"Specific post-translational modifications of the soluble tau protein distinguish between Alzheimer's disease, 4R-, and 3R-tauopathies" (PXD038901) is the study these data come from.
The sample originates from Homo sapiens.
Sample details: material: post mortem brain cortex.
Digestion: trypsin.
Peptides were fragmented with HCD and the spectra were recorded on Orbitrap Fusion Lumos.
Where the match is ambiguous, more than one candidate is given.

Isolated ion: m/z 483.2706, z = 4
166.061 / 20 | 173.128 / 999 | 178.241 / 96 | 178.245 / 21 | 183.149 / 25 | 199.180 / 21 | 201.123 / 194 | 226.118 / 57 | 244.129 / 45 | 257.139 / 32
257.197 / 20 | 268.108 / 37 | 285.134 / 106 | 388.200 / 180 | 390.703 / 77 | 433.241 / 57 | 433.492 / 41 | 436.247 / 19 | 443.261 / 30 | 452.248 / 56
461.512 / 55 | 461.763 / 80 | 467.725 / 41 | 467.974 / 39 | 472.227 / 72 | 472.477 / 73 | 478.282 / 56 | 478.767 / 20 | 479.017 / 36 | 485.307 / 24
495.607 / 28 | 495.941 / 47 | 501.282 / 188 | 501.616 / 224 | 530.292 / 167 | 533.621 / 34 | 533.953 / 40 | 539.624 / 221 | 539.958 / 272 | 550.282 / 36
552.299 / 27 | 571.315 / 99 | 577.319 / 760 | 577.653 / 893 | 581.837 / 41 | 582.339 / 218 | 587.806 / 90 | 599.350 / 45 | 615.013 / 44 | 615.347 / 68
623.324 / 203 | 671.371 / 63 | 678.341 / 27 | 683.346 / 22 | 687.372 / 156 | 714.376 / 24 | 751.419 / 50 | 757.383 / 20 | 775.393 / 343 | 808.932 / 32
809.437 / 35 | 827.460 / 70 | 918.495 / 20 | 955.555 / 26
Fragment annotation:
a2 173.128
y16^3+ iso1 577.653
y16^3+ 577.319
y7 775.393
y15^3+ iso1 539.958
y14^3+ iso1 501.616
y15^3+ 539.624
y12^2+ 623.324
b2 201.123
y14^3+ 501.282
y7^2+ 388.200
y10^2+ 530.292
y13^2+ 687.372
y11^2+ 587.806
y17^4+ iso1 461.763
y17^3+ iso1 615.347
y16^4+ 433.241
int(PQ) 226.118
y8^2+ 452.248
y17^4+ 461.512
y14^2+ 751.419
int(N[+0.9840]K) 244.129
y17^3+ 615.013
y16^4+ iso1 433.492
y5 550.282
precursor-NH3^4+ 479.017
y15^2+ iso1 809.437
y15^2+ 808.932
int(N[+0.9840]KKA) 443.261
y6 678.341
int(LN[+0.9840]KK) 485.307
int(KK) 257.197
precursor-H2O^4+ 478.767
y7-H2O 757.383
b8^2+ 436.247
Sequence: SLLN[+0.9840]KKADGVKPQTNSTK
Confidence: 0.98
Also possible: nothing close
Modified residues: deamidation on N4; Elemental formula: C82H144N24O29; Mass error: +0.1 ppm; Matched intensity: 79%; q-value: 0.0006; Organism: Homo sapiens; Precursor neutral mass: 1929.053 Da; Residues the ladder does not order: G9-V10, T14-K18